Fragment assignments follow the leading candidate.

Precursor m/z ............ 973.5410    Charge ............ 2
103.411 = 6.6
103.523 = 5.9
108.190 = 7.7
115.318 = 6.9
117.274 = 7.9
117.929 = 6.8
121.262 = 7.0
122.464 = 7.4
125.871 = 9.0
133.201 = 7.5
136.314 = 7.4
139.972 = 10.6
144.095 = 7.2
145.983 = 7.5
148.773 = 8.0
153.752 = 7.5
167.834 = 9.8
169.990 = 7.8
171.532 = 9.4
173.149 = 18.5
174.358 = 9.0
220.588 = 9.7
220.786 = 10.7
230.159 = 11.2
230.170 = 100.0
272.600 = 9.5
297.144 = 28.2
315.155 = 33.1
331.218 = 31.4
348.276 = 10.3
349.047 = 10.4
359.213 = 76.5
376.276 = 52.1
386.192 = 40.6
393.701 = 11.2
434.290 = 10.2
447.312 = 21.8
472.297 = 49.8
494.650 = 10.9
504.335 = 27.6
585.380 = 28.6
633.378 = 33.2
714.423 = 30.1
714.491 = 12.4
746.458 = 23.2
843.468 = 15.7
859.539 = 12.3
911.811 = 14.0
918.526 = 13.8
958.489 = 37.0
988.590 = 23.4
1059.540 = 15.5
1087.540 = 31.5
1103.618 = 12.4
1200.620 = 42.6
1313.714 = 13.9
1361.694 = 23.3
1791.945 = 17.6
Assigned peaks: y1 (376.28); y2 (504.34); y3 (633.38); y4 (746.46); y5 (859.54); y6 (988.59); y7 (1103.62); y9 (1361.69); b1 (359.21); b2 (472.30); b3 (585.38); b4 (714.42); b5 (843.47); b6 (958.49); b7 (1087.54); b8 (1200.62); b9 (1313.71); a1 (331.22); a7 (1059.54); tag ion (230.17)
Best candidate: (+229.16)-ELLEEDELLEQK(+229.16)
Chance of being right: 0.99
Chemical formula: C80[13C]8H146N16[15N]2O30; Calculated mass: 1945.0661 Da; Precursor mass error: +0.7 ppm; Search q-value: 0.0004; Protein match: Tyrosine-protein phosphatase non-receptor type 23 (PTPN23, A0A8C0SPS3); Species: Canis lupus; Precursor neutral mass: 1945.067 Da; Order not fixed by the main ion series: none

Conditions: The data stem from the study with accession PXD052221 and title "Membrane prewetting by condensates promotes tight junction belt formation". The origin of the sample is Canis lupus familiaris. Conditions of this sample: strain: MDCK-II. The digesting enzyme was trypsin. Instrument of acquisition: Orbitrap Fusion Lumos.